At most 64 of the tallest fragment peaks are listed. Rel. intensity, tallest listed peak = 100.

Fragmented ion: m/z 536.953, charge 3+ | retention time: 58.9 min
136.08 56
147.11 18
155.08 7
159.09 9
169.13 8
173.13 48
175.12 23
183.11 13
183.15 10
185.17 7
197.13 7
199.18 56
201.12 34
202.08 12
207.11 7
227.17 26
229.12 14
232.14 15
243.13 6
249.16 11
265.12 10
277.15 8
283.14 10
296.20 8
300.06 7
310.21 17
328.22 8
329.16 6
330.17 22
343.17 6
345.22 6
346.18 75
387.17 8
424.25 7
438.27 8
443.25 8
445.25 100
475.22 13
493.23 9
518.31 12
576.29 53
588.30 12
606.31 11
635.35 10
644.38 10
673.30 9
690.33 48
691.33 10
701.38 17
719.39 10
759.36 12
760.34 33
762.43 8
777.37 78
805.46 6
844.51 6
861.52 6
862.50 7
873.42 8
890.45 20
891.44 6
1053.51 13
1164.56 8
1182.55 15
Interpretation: LLTVEYLSNMVNGR
Estimated confidence: high, 99%
PTMs: none
Formula: C70H117N19O22S
Monoisotopic mass: 1607.8341 Da
Matched intensity: 74%
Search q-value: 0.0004
Precursor neutral mass: 1607.837 Da
Order not shown by the fragments: none
Interpreted peaks: imm Y 136.08; internal-TV-CO 173.13; y1+ 175.12; internal-TV-H2O 183.11; a2+ 199.18; internal-TV 201.12; internal-SN 202.08; b2+ 227.17; internal-VE 229.12; y2+ 232.14; internal-YL-CO 249.16; internal-YL 277.15; b3-H2O+ 310.21; b3+ 328.22; y3-NH3+ 329.16; internal-TVE 330.17; y3+ 346.18; y4+ 445.25; internal-TVEY 493.23; y5+ 576.29; y6-NH3+ 673.30; y6+ 690.33; b6-H2O+ 701.38; b6+ 719.39; y7-NH3+ 760.34; y7+ 777.37; y8-NH3+ 873.42; y8+ 890.45; y9+ 1053.51; y10+ 1182.55

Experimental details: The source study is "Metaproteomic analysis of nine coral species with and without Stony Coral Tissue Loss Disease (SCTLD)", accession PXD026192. Conditions of this sample: organism: Meandrina meandrites; material: coral nubbin (tissue with skeleton). Digestion was done with trypsin. Recorded on Orbitrap Fusion Lumos.